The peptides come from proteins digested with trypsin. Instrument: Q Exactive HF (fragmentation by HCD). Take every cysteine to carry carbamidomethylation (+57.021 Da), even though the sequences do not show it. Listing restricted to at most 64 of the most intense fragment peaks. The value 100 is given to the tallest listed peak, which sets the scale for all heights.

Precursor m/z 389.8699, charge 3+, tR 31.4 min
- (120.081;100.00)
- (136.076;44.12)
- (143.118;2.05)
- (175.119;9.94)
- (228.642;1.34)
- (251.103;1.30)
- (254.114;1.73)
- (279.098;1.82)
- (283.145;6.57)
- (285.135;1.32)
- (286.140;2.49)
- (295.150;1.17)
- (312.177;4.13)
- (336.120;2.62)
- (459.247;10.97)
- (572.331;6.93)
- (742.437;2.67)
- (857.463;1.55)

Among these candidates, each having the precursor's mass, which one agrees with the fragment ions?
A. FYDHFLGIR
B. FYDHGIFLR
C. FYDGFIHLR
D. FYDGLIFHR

D, i.e. FYDGLIFHR.

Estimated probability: 0.99
Matched peaks:
- 175.119: y(1) +R
- 312.177: y(2) +H
- 459.247: y(3) +F
- 572.331: y(4) +I
- 742.437: y(6) +GL
- 857.463: y(7) +D
- 295.150: y(2)-17
- 283.145: a(2)
- 251.103: int YD-28
- 279.098: int YD
- 285.135: int FH
- 286.140: int DGL
- 336.120: int YDG
- 120.081: immonium F
- 136.076: immonium Y